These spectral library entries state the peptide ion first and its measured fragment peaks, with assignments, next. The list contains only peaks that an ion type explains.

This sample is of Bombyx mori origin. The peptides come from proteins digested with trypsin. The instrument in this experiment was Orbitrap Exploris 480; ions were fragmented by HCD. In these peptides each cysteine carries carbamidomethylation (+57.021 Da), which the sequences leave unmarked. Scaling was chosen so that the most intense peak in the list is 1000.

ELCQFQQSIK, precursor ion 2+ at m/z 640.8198
	133.043/1000 Imm-C(cam)
	147.113/484 y1
	215.139/905 a2
	225.124/170 b2-H2O
	243.134/158 b2
	257.125/49 internal-QQ
	260.197/107 y2
	276.134/104 internal-QF
	289.097/381 internal-CQ
	347.230/265 y3
	385.155/339 b3-H2O
	402.180/77 internal-LCQ
	403.164/64 b3
	404.194/100 internal-QFQ
	436.164/73 internal-CQF
	458.262/147 y4-NH3
	475.288/226 y4
	511.244/85 y8-NH3++
	513.214/62 b4-H2O
	519.757/58 y8++
	564.224/69 internal-CQFQ
	585.340/79 y5-H2O
	586.320/196 y5-NH3
	603.348/264 y5
	733.393/64 y6-NH3
	750.416/616 y6
	860.466/65 y7-H2O
	861.451/304 y7-NH3
	878.475/321 y7
	1021.473/108 y8-NH3
	1038.504/403 y8
Match probability: 0.99

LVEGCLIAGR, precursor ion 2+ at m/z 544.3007
	133.043/37 Imm-C(cam)
	175.119/95 y1
	185.165/878 a2
	213.160/258 b2
	232.141/70 y2
	303.178/176 y3
	329.092/95 internal-EGC-H2O
	331.144/35 internal-GCL
	347.102/52 internal-EGC
	416.262/151 y4
	460.187/37 internal-EGCL
	529.346/137 y5
	689.379/92 y6
	746.399/467 y7
	857.432/90 y8-H2O
	875.442/1000 y8
	974.511/107 y9
Match probability: 0.99

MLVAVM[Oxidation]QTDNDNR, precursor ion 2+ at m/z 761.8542
	175.119/324 y1
	217.137/907 a2
	245.132/1000 b2
	289.163/363 y2
	344.201/426 b3
	415.241/217 b4
	518.232/170 y4
	633.256/166 y5
	734.304/328 y6
	862.363/343 y7
	945.407/435 y8-CH4SO
	1009.402/422 y8
	1044.474/264 y9-CH4SO
	1108.473/218 y9
	1115.507/369 y10-CH4SO
	1179.506/312 y10
	1214.576/171 y11-CH4SO
	1278.585/145 y11
Match probability: 0.99

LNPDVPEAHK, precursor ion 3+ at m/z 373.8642
	129.102/656 y1-H2O
	130.086/373 y1-NH3
	147.113/834 y1
	200.139/246 a2
	211.108/476 b2-NH3
	228.134/710 b2
	266.162/169 y2-H2O
	284.172/351 y2
	291.157/187 y5++
	312.156/254 internal-PDV
	355.207/327 y3
	466.239/181 y4-H2O
	484.253/155 y4
	563.294/146 y5-H2O
	581.305/1000 y5
	680.374/228 y6
	795.402/280 y7
Match probability: 0.99

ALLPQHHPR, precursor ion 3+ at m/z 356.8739
	112.087/83 Imm-R-NH3
	129.114/66 Imm-R
	157.134/1000 a2
	158.092/72 y1-NH3
	175.119/417 y1
	185.128/385 b2
	255.144/60 y2-NH3
	272.171/465 y2
	273.648/154 y4++
	363.179/87 internal-PQH
	386.205/725 y6++
	409.232/407 y3
	442.746/146 y7++
	546.292/665 y4
	674.348/302 y5
	771.400/209 y6
Match probability: 0.99